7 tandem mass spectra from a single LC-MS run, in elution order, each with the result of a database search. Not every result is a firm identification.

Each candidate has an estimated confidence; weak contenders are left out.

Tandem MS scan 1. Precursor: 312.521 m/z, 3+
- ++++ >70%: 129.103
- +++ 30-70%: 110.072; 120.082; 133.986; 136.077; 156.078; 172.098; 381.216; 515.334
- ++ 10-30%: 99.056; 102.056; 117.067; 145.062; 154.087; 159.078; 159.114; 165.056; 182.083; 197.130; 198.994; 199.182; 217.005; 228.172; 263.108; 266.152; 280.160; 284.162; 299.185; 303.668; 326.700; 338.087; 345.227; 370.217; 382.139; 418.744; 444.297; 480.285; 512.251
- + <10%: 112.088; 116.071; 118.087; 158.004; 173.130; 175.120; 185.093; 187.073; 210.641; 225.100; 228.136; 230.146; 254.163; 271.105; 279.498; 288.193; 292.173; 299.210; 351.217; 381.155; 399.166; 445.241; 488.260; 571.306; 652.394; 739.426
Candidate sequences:
- VPSHAVVAR	0.99
Share of listed intensity explained: 23% | Cleavages seen: 7 of 8 | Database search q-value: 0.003
Fragment annotation:
* 110.072 = Imm-H
* 112.088 = Imm-R-NH3
* 175.120 = y1
* 197.130 = b2
* 266.152 = b3-H2O
* 279.498 = y8(3+)
* 284.162 = b3
* 326.700 = y6(2+)
* 345.227 = y3
* 370.217 = y7(2+)
* 418.744 = y8(2+)
* 444.297 = y4
* 515.334 = y5
* 652.394 = y6
* 739.426 = y7

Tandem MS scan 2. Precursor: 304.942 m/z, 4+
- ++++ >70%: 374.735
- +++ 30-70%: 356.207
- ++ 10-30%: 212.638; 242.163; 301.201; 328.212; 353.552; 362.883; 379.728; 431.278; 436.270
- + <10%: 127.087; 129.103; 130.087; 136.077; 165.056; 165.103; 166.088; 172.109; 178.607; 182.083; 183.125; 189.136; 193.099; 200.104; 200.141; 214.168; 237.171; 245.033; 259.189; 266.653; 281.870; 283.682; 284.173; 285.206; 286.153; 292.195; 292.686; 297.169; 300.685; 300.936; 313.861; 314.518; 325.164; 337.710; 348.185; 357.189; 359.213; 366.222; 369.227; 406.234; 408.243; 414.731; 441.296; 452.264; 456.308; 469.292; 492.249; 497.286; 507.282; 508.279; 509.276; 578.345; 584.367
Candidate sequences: no reliable match

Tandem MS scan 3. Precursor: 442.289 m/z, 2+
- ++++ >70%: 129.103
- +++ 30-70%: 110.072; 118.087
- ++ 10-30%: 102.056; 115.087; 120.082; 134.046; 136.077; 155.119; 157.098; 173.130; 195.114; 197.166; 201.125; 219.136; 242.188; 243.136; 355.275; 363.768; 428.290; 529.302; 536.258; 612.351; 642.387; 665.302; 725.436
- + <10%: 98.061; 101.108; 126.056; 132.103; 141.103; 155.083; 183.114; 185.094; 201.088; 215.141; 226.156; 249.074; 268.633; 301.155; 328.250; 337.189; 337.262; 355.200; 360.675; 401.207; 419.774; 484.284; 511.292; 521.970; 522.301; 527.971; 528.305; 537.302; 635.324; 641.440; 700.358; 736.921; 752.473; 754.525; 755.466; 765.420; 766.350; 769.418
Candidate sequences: no confident match

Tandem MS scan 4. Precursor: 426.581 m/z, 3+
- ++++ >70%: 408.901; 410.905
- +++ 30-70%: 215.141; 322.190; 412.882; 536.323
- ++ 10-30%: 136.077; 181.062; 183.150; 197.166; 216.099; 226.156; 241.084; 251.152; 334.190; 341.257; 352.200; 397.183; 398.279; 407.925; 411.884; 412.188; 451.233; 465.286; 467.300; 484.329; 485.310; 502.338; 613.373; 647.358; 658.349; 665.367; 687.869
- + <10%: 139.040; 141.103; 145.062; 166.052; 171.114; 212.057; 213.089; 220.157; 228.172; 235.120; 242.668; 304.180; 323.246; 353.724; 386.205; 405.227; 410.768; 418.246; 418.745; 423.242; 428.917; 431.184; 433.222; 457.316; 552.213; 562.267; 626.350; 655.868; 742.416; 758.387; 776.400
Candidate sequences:
- KVLGSQEALHPV	0.99
Share of listed intensity explained: 36% | Cleavages seen: 9 of 11 | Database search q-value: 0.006
Fragment annotation:
* 215.141 = y2
* 228.172 = b2
* 322.190 = internal ALH
* 323.246 = b3-H2O
* 334.190 = y3-H2O
* 341.257 = b3
* 352.200 = y3
* 386.205 = internal LGSQ
* 398.279 = b4
* 451.233 = internal EALH
* 457.316 = a5
* 465.286 = y4
* 467.300 = b5-H2O
* 485.310 = b5
* 536.323 = y5
* 613.373 = b6
* 647.358 = y6-H2O
* 665.367 = y6
* 742.416 = b7
* 776.400 = y7-NH3

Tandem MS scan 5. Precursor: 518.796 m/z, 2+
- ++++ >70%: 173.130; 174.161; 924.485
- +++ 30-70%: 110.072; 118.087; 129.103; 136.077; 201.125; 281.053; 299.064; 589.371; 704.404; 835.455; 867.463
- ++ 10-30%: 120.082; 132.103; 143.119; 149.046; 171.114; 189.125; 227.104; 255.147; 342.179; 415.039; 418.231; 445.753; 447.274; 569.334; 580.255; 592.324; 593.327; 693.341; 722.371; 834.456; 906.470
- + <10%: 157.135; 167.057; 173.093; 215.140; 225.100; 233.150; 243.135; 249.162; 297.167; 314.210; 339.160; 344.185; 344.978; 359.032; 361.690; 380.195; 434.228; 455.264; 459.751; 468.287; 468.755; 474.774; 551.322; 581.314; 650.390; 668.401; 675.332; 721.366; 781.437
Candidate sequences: none found

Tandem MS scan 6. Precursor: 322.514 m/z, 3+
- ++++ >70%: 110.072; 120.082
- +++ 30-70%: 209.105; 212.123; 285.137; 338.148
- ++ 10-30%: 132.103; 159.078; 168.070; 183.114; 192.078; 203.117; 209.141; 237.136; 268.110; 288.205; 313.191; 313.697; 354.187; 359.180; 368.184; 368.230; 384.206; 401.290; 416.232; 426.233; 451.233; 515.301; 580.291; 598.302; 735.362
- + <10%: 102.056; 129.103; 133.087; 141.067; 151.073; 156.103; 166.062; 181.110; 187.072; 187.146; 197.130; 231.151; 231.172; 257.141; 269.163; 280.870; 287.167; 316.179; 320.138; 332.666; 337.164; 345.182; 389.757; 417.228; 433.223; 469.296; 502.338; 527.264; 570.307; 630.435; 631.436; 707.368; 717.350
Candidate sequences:
- AHELFHVI	0.95
Share of listed intensity explained: 61% | Cleavages seen: 6 of 7 | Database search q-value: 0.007
Fragment annotation:
* 102.056 = Imm-E
* 110.072 = Imm-H
* 120.082 = Imm-F
* 132.103 = y1
* 181.110 = a2
* 209.105 = b2
* 209.141 = internal HV-CO
* 231.172 = y2
* 237.136 = internal HV
* 257.141 = internal FH-CO
* 285.137 = internal FH
* 320.138 = b3-H2O
* 338.148 = b3
* 359.180 = b6-H2O(2+)
* 368.184 = b6(2+)
* 368.230 = y3
* 384.206 = internal FHV
* 433.223 = b4-H2O
* 451.233 = b4
* 515.301 = y4
* 527.264 = internal HELF
* 570.307 = a5
* 580.291 = b5-H2O
* 598.302 = b5
* 707.368 = a6
* 717.350 = b6-H2O
* 735.362 = b6

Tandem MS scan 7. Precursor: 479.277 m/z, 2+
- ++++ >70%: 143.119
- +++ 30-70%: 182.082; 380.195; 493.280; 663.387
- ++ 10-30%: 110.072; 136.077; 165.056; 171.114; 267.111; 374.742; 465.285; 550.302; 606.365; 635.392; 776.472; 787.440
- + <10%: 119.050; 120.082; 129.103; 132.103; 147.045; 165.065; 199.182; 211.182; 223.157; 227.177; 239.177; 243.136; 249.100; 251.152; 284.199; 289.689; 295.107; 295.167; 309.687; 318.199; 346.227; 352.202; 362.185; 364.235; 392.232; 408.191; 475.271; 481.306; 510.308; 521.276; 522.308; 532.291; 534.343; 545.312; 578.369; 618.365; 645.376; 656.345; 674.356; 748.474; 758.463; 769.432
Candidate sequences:
- GLLEHILY	0.95
Share of listed intensity explained: 80% | Cleavages seen: 6 of 7 | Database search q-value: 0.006
Fragment annotation:
* 110.072 = Imm-H
* 136.077 = Imm-Y
* 143.119 = a2
* 171.114 = b2
* 182.082 = y1
* 199.182 = internal LL-CO
* 223.157 = internal HI-CO
* 227.177 = internal LL
* 243.136 = internal LE
* 249.100 = internal EH-H2O
* 251.152 = internal HI
* 267.111 = internal EH
* 284.199 = b3
* 295.167 = y2
* 362.185 = internal LEH-H2O
* 364.235 = internal HIL
* 380.195 = internal LEH
* 493.280 = internal LLEH
* 522.308 = a5
* 532.291 = b5-H2O
* 545.312 = y4
* 550.302 = b5
* 635.392 = a6
* 645.376 = b6-H2O
* 656.345 = y5-H2O
* 663.387 = b6
* 674.356 = y5
* 748.474 = a7
* 758.463 = b7-H2O
* 769.432 = y6-H2O
* 776.472 = b7
* 787.440 = y6

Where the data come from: The sample originates from Homo sapiens. The study asks how aberrant SUMOylation shapes the HLA class-I immunopeptidome of lymphoma and other cancer cells. A panel of lymphoma cell lines was profiled by HLA-I ligandomics, and selected lines were treated with the SUMOylation inhibitor subasumstat (TAK-981), IFN-gamma or both. This deposit holds a single HLA class-I ligand run from one untreated panel cell line. Cells lysed in 1% CHAPS; HLA-A/B/C complexes immunopurified with W6/32 antibody, peptides eluted with 1% TFA, C18 desalted; nano-LC-MS/MS data-dependent acquisition on Orbitrap, unspecific Byonic search with netMHCpan binding assignment. Recorded for this sample: strain: Karpas-1106P; material: cells (cell line); health: primary mediastinal large B-cell lymphoma; extract: HLA class-I bound peptides (W6/32 immunopurification). Sample preparation did not include digestion with a protease. The peptide ions were fragmented by HCD; the mass spectrometer was Q Exactive.